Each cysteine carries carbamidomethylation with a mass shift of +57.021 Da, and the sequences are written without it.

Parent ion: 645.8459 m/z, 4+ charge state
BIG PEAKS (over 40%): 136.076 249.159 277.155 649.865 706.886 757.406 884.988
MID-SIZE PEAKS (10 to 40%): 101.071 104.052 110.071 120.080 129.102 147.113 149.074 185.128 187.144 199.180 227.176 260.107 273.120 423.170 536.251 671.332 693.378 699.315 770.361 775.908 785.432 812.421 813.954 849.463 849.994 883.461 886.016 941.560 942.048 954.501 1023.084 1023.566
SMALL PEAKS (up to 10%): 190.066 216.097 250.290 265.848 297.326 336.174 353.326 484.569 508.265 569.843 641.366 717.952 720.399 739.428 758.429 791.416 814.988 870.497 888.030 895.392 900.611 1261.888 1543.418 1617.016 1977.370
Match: YIMQYIAAITNPSQRAEVERVK (prob. 90%)
Molecular formula: C114H186N32O34S; Protein match: Unconventional myosin-Id (MYO1D, O94832); Residues: 114-135; Organism: Homo sapiens; Measured neutral mass: 2579.354 Da
Marked peaks: 101.07 (Q immonium); 104.05 (M immonium); 129.10 (y1-H2O); 136.08 (Y immonium); 147.11 (y1); 185.13 (internal IA); 216.10 (internal TN); 249.16 (a2); 260.11 (internal MQ); 277.16 (b2); 423.17 (internal MQY); 536.25 (b4); 649.87 (y11(2+)); 699.32 (b5); 706.89 (y12(2+)); 757.41 (y13(2+)); 813.95 (y14(2+)); 849.46 (y15(2+)); 884.99 (y16(2+))

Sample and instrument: Material from Homo sapiens was analysed. The sample was digested using trypsin. Dissociation method: HCD.